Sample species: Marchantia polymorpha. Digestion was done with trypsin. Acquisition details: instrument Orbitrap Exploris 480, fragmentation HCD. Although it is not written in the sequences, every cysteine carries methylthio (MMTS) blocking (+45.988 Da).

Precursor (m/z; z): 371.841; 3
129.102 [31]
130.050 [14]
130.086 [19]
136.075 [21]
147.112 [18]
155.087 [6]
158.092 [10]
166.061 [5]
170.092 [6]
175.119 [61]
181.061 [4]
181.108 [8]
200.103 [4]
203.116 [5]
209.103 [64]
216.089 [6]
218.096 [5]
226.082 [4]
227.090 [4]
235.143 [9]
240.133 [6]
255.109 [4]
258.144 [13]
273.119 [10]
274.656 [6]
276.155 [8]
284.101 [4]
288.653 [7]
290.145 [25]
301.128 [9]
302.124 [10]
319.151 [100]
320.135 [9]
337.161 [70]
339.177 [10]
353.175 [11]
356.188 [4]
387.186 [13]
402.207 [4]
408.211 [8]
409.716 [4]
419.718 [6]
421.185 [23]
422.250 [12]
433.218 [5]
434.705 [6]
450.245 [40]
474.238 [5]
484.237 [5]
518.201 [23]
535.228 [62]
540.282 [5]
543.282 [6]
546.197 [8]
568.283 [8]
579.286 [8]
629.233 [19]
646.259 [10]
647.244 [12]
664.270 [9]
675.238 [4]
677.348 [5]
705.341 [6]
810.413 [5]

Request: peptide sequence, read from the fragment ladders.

Since the precursor at m/z 371.841 has charge 3+, its neutral mass is 1112.501 Da.

Series: y; read from: C-terminus; start: water plus a proton (19.018):
y1 175.119: +156.101 = R
y2 290.145: +115.026 = D
y3 421.185: +131.040 = M
y4 535.228: +114.043 = N
y5 664.270: +129.042 = E
End of the y ladder to MH+: 449.24 = a gap, left open

Start at 1.007 (a proton) and follow the b series from the N-terminus:
b2 209.103: +208.096 = a mass that would fit A + H
b3 337.161: +128.058 = Q
b4 450.245: +113.084 = L/I
b5 579.286: +129.041 = E

Putting the steps together: [208.096]QLENMDR. This is not a full sequence. Each L may be isoleucine.

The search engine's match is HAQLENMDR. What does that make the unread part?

208.096: HA, 208.096 by calculation
Peptide mass: 1112.503 Da (calculated).

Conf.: confident
Fragment ions:
* 158.092 = y1-NH3
* 175.119 = y1
* 181.108 = a2
* 200.103 = int. AQ
* 209.103 = b2
* 273.119 = y2-NH3
* 290.145 = y2
* 319.151 = b3-H2O
* 320.135 = b3-NH3
* 337.161 = b3
* 421.185 = y3
* 422.250 = a4
* 433.218 = b4-NH3
* 450.245 = b4
* 518.201 = y4-NH3
* 535.228 = y4
* 579.286 = b5
* 646.259 = y5-H2O
* 647.244 = y5-NH3
* 664.270 = y5